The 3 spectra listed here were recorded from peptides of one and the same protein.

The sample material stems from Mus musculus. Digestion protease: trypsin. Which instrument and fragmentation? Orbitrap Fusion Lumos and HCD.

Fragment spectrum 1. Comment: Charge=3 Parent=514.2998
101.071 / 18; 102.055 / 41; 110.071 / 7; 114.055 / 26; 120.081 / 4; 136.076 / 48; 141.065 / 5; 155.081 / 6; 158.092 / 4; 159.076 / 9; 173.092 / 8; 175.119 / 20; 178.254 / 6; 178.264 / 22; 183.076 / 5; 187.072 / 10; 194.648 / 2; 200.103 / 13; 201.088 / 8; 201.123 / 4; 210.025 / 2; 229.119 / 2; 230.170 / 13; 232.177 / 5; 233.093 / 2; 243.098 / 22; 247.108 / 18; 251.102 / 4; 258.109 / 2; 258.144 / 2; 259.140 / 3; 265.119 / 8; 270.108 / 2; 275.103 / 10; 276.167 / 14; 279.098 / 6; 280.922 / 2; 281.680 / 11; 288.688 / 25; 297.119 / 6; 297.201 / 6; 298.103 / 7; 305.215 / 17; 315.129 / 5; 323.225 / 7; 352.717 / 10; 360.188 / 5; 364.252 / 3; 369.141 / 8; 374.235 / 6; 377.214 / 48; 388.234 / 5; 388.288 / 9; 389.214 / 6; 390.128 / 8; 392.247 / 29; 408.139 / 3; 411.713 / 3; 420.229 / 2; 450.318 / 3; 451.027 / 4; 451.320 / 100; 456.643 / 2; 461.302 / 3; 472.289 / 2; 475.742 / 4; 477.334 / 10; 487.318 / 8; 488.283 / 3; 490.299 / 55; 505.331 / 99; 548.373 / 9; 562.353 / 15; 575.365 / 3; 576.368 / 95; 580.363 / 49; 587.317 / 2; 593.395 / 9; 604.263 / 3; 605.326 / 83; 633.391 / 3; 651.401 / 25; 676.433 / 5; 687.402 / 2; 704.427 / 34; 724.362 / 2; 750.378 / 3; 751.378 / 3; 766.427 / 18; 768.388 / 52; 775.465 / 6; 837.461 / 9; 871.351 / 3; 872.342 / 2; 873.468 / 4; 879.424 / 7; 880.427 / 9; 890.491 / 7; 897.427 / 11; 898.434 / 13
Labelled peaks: {"immonium Q": 101.071, "immonium E": 102.055, "int ADA": 258.109, "y2-H2O^2+": 281.680, "intact tag": 305.215, "int QAD": 315.129, "a1": 364.252, "b1": 392.247, "y1": 451.320, "a2": 477.334, "b2-H2O": 487.318, "b2": 505.331, "a3": 548.373, "y2-H2O": 562.353, "b3": 576.368, "y2": 580.363, "y3-H2O": 633.391, "y3": 651.401, "a4": 676.433, "b4-NH3": 687.402, "b4": 704.427, "y4": 766.427, "b5": 775.465, "y5": 837.461, "b6-NH3": 873.468, "b6": 890.491}
Best match: [TMTpro]-SLAQADAEK[TMTpro]
Certainty: almost certain, 99%

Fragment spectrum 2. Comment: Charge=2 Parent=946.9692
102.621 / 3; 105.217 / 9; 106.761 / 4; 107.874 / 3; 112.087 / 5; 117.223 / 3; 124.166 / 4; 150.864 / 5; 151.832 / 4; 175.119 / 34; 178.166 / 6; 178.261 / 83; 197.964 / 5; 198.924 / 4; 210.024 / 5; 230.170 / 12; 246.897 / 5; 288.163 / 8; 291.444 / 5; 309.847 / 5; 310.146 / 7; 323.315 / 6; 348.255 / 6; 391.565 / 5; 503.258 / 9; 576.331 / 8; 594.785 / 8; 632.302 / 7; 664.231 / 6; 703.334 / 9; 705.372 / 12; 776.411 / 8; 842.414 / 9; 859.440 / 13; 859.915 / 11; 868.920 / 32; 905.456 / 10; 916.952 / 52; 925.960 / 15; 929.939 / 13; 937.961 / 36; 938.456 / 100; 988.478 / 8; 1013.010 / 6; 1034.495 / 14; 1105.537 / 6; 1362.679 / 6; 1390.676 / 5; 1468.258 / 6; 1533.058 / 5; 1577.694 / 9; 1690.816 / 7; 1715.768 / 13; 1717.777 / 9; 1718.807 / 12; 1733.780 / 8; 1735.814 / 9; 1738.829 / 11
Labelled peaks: {"immonium R-NH3": 112.087, "y1": 175.119, "a1": 348.255, "y4": 503.258, "b3": 576.331, "y10^2+": 594.785, "y5": 632.302, "b4": 705.372, "b5": 776.411, "y7-NH3": 842.414, "y7": 859.440, "b13^2+": 859.915, "b6": 905.456, "prec-H2O^2+": 937.961, "prec-NH3^2+": 938.456, "y8": 988.478, "b7": 1034.495, "b8": 1105.537, "a10": 1362.679, "b10": 1390.676, "a13": 1690.816, "b13": 1718.807}
Best match: [TMTpro]-AAEEAEEAREQAER
Certainty: almost certain, 99%

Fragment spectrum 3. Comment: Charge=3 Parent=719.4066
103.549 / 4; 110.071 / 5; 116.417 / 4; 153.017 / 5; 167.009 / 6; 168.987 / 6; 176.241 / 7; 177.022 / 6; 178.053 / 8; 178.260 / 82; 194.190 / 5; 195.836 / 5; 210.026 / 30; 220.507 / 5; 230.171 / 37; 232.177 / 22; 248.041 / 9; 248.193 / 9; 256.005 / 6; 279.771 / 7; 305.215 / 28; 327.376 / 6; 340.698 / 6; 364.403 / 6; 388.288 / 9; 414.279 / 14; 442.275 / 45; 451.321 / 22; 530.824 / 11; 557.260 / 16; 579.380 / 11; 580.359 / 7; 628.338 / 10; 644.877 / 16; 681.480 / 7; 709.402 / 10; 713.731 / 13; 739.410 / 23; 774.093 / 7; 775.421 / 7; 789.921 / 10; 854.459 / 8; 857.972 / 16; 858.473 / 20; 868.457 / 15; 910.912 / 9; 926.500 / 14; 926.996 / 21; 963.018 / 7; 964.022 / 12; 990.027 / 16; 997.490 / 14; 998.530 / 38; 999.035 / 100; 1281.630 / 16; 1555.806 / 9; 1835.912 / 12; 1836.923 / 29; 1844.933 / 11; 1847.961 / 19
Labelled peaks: {"immonium H": 110.071, "intact tag": 305.215, "a1": 414.279, "b1": 442.275, "y1": 451.321, "b4^2+": 530.824, "y2": 579.380, "b5^2+": 580.359, "b3": 628.338, "b6^2+": 644.877, "b7^2+": 709.402, "prec-NH3^3+": 713.731, "y3": 739.410, "y9^2+": 857.972, "y9^2+ iso1": 858.473, "y4": 868.457, "y5": 997.490}
Best match: [TMTpro]-HGEK[TMTpro]VEEC[Carbamidomethyl]QK[TMTpro]
Certainty: almost certain, 99%

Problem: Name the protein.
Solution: Plectin (Plec, Q9QXS1).